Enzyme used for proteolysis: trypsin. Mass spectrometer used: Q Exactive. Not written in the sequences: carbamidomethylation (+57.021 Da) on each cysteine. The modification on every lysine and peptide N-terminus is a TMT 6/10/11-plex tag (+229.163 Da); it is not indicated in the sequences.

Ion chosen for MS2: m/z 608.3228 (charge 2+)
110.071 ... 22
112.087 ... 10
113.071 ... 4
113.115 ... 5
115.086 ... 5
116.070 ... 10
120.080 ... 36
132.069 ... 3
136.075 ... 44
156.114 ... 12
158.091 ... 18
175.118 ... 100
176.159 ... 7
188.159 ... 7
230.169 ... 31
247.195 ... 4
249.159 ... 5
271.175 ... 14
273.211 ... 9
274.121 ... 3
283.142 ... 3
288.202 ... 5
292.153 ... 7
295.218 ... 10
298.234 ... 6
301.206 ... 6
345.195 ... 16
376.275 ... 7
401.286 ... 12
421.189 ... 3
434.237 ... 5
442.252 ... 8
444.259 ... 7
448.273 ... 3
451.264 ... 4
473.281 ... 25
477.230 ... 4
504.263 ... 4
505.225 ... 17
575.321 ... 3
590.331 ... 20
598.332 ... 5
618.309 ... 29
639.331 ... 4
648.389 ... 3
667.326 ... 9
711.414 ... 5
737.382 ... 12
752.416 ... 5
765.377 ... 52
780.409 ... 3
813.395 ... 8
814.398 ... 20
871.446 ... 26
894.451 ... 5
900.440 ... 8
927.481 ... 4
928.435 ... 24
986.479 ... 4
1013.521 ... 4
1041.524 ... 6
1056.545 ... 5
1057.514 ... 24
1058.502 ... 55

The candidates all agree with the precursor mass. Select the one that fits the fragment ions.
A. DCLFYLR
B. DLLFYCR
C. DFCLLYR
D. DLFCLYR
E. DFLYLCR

A
The counts of b and y ions that match are 12 for A, 4 for B, 6 for C, 6 for D and 4 for E.

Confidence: firm
Explained peaks:
112.087 → immonium R-NH3
120.080 → immonium F
136.075 → immonium Y
158.091 → y(1)-NH3
175.118 → y(1)
230.169 → tag ion
271.175 → y(2)-NH3
274.121 → CL internal
288.202 → y(2)
345.195 → b(1)
421.189 → CLF internal
434.237 → y(3)-NH3
451.264 → y(3)
477.230 → a(2)
505.225 → b(2)
598.332 → y(4)
618.309 → b(3)
711.414 → y(5)
737.382 → a(4)
765.377 → b(4)
871.446 → y(6)
900.440 → a(5)
928.435 → b(5)
1041.524 → b(6)